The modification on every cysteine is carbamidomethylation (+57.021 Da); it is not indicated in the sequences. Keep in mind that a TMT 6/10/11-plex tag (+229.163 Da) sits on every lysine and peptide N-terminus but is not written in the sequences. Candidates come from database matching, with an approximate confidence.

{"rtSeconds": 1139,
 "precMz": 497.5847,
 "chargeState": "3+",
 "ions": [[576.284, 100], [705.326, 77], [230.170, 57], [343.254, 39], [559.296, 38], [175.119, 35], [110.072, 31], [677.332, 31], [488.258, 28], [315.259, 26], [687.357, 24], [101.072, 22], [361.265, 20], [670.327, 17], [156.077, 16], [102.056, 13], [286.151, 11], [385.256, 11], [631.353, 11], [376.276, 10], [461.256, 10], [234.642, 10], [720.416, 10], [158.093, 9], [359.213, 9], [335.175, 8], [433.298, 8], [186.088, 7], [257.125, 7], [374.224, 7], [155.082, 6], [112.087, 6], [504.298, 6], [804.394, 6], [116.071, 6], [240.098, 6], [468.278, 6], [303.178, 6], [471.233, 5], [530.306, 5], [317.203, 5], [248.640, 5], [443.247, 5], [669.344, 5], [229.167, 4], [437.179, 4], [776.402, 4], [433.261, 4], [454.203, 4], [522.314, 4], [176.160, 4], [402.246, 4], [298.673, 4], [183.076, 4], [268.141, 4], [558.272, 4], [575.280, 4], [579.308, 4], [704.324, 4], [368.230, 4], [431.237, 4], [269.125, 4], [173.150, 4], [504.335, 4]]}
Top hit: SGSDEVQAGQQR
Estimated confidence: 99%
Modified residues: only the fixed ones
Intensity explained: 63%
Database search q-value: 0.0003
Protein match: Complement C3 (C3, P01027)
Protein positions: 1571-1582
Species: Mus musculus
Neutral mass: 1489.732 Da
Order not shown by the fragments: none
Identified fragments: immonium Q (101.072) | immonium E (102.056) | immonium R-NH3 (112.087) | y1-NH3 (158.093) | y1 (175.119) | internal GQ (186.088) | cleaved tag (230.170) | internal QQ (257.125) | y2-NH3 (286.151) | y2 (303.178) | b1 (317.203) | b2 (374.224) | y3 (431.237) | a3 (433.261) | b3-H2O (443.247) | b3 (461.256) | y4-NH3 (471.233) | y4 (488.258) | b4-H2O (558.272) | y5 (559.296) | b4 (576.284) | y6-NH3 (670.327) | a5 (677.332) | y6 (687.357) | b5 (705.326) | a6 (776.402) | b6 (804.394)

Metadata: Organism: Mus musculus. Digested with trypsin. Instrument of acquisition: Q Exactive HF.